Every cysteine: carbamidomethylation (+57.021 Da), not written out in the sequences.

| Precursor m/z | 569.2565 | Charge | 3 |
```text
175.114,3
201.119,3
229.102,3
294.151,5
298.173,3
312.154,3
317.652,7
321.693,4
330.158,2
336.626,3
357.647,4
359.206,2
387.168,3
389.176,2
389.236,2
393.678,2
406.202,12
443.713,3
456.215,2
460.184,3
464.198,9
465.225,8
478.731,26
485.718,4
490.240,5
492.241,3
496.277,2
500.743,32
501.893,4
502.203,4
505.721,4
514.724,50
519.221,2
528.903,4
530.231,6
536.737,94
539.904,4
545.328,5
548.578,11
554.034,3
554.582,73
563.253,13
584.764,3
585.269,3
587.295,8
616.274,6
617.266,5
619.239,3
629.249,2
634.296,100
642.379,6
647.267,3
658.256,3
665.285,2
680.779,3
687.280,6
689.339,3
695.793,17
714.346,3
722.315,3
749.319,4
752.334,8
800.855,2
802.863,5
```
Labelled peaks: 406.202 y4+, 634.296 y6+, 317.652 y6++, 647.267 y11++, 695.793 y12++, 464.198 y12+++, 752.334 y13++, 501.893 y13+++, 802.863 y14++, 389.176 y4-NH3+, 617.266 y6-NH3+, 687.280 y12-NH3++, 298.173 b3-H2O+, 563.253 parent-H2O+++, 460.184 PMSGS internal
Putative peptide: TTLPYLMVDPMSGSR, carrying a calcium ion in place of two protons (+37.947 Da) at an undetermined site, low
Precursor neutral mass: 1704.748 Da

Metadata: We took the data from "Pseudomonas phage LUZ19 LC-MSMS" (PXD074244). The sample was obtained from Pseudomonas phage LUZ19. The protein sample was treated with trypsin for digestion. Source instrument: impact II.